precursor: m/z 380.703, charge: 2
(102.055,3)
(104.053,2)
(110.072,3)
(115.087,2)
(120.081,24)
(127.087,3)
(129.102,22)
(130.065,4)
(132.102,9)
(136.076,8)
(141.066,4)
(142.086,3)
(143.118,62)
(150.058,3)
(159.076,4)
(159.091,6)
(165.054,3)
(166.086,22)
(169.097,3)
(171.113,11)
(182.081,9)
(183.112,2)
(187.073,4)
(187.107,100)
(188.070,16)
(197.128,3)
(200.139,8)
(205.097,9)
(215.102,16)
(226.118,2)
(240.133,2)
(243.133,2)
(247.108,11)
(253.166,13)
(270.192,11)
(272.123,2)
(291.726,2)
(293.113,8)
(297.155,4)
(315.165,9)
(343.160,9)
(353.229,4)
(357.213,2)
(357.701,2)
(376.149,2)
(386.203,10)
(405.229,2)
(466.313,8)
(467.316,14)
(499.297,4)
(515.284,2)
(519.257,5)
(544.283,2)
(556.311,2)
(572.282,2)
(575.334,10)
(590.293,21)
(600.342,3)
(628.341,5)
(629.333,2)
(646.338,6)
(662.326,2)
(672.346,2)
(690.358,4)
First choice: GLAKDAW
ID confidence: highly likely
Molecular formula: C35H53N9O10
Calculated mass: 759.3915 Da
Cleavages seen: 3 of 6
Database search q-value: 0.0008
Precursor neutral mass: 759.391 Da
Order taken from the database: G1-L2, K4-A6
Explained peaks: y(1) (205.10); y(4) (519.26); y(5) (590.29); b(2) (171.11); b(6) (556.31); y(5)-H2O (572.28); a(2) (143.12); int AKD (315.17); int AKDA (386.20); Imm-W (159.09)

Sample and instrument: The biological source of the sample is Homo sapiens. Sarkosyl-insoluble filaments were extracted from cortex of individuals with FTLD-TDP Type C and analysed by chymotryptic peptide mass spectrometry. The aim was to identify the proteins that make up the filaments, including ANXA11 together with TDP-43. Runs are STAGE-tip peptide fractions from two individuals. The sample: material: prefrontal cortex, sarkosyl-insoluble filament extract; clinical group: FTLD-TDP type C; extract: sarkosyl-insoluble, chymotrypsin digest; fraction: 1. Digested with chymotrypsin. Acquisition details: instrument Q Exactive Plus, fragmentation HCD.